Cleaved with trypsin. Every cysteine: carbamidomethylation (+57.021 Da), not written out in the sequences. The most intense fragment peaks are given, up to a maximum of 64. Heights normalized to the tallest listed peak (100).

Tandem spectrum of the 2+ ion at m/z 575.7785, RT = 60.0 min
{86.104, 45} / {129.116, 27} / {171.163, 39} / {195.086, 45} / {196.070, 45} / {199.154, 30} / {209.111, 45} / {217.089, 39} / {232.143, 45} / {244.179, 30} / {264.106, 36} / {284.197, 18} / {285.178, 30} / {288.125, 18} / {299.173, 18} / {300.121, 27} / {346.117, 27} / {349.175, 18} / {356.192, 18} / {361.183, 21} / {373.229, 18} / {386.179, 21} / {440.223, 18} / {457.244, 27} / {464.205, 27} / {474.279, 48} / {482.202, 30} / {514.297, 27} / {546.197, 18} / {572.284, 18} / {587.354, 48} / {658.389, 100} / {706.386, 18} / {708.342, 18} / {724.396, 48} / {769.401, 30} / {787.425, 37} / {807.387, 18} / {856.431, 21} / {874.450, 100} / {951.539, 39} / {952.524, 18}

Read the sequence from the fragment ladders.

The precursor at m/z 575.7785 with charge 2+ has a neutral mass of 1149.542 Da.

y series, C-terminal residue first, counted from water plus a proton (19.018):
y2 232.143: +213.125 = a gap (could be G + R, or N + V, in either order)
y3 361.183: +129.040 = E
y5 587.354: +226.171 = perhaps L/I + L/I
y6 658.389: +71.035 = A
y7 787.425: +129.036 = E
y8 874.450: +87.025 = S
Last y ion to whole peptide (MH+): 276.10 = a gap (could be E + F, in either order)

These singly charged ions give only part of the sequence: {276.10}SEA{226.171}E{213.125}.

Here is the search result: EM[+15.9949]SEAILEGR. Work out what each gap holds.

The gap of 276.10 is EM[+15.9949], calculated 276.078.
The gap of 226.171 is IL, calculated 226.168.
The gap of 213.125 is GR, calculated 213.123.
Peptide mass: 1149.534 Da (calculated).

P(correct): 0.99
Fragment assignments:
232.143 → y2 +GR
361.183 → y3 +E
587.354 → y5 +IL
658.389 → y6 +A
787.425 → y7 +E
874.450 → y8 +S
457.244 → y4-NH3
285.178 → y5-H2O++
300.121 → b3-CH4SO
546.197 → b5-H2O